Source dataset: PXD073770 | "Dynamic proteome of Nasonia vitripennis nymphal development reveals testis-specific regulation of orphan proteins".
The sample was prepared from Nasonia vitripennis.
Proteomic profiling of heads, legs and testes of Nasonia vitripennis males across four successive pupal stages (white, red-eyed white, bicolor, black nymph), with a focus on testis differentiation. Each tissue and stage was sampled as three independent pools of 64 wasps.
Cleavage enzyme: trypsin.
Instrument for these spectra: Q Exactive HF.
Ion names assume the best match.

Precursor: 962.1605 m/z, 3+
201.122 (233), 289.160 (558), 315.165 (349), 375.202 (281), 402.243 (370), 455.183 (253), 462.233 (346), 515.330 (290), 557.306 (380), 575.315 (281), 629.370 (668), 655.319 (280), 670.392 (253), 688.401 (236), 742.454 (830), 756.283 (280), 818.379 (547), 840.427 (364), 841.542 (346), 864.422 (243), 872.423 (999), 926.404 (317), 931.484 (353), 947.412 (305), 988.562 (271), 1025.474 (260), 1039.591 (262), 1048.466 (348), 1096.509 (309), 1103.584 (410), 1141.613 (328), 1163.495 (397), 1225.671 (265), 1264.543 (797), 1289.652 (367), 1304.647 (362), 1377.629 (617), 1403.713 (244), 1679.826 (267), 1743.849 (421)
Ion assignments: {"y2": 289.160, "y3": 402.243, "y4": 515.330, "y5": 629.370, "y6": 742.454, "y8": 988.562, "y9": 1103.584, "y10": 1289.652, "y15": 1743.849, "y15 2+": 872.423, "b2": 201.122, "b3": 315.165, "b4": 462.233, "b5": 575.315, "b6": 688.401, "b8": 931.484, "b10": 1141.613, "y9-CH4SO": 1039.591, "y10-CH4SO": 1225.671, "y15-CH4SO 2+": 840.427, "b5-H2O": 557.306, "b6-H2O": 670.392, "NFL internal": 375.202, "PDGGQ internal": 455.183}
Proposed peptide: TVNFLLQDPIPDGGQWDM[+15.9949]VLNLINR
ID confidence: 99%
Modified residues: oxidation on M18; Formula: C129H202N34O39S; Theoretical neutral mass: 2883.4589 Da; Mass error: +0.3 ppm; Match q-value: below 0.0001; Protein match: Bleomycin hydrolase (100117484, A0A7M7H9Q7); Position in protein: 135-159; Species: Nasonia vitripennis